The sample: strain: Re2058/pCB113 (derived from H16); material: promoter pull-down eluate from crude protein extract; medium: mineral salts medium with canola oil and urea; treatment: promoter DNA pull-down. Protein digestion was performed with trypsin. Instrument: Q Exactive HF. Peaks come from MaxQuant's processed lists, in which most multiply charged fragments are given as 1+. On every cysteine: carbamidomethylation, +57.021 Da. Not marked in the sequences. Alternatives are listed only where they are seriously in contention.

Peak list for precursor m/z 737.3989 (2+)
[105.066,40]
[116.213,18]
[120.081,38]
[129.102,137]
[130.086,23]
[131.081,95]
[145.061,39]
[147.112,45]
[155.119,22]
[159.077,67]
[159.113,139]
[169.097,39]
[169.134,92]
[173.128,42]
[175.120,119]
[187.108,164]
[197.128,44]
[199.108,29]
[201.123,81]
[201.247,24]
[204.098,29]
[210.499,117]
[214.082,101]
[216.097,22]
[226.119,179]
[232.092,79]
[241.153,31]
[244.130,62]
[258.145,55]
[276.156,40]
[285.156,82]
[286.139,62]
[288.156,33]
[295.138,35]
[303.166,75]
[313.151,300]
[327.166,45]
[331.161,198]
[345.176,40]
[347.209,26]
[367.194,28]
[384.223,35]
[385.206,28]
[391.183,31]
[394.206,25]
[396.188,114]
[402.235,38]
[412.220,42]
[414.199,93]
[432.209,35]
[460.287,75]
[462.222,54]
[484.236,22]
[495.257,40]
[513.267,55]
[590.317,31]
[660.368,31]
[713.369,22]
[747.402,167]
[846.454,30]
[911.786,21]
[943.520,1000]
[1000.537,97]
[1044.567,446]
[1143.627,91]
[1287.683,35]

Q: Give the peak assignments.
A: y1 +R 175.120, y4 +ATL 460.287, y6 +AE 660.368, y7 +S 747.402, y9 +PV 943.520, y10 +T 1044.567, y11 +V 1143.627, y13 +GS 1287.683, b2 +VS 187.108, b3 +G 244.130, b4 +S 331.161, b2-H2O 169.097, b3-H2O 226.119, b4-H2O 313.151, b5-H2O 412.220, b6-H2O 513.267, a2 159.113, a4 303.166, internal-SA-CO 131.081, internal-SG 145.061, internal-SA 159.077, internal-PV-CO 169.134, internal-VT-CO 173.128, internal-PV 197.128, internal-TP 199.108, internal-VT 201.123, internal-SGS-H2O 214.082, internal-SGS 232.092, internal-VSA 258.145, internal-SVT 288.156, internal-GSVT 345.176, internal-SVTP 385.206

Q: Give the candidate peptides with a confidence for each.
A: VSGSVTPVSAEATLR, probability 0.99

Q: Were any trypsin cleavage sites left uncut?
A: There are none.

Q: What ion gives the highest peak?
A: The peak at m/z 943.520 belongs to y9, i.e. the last 9 residues (PVSAEATLR), charge 1+.

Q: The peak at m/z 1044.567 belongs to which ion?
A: The annotation at m/z 1044.567 is y10, which stands for the last 10 residues (TPVSAEATLR), charge 1+.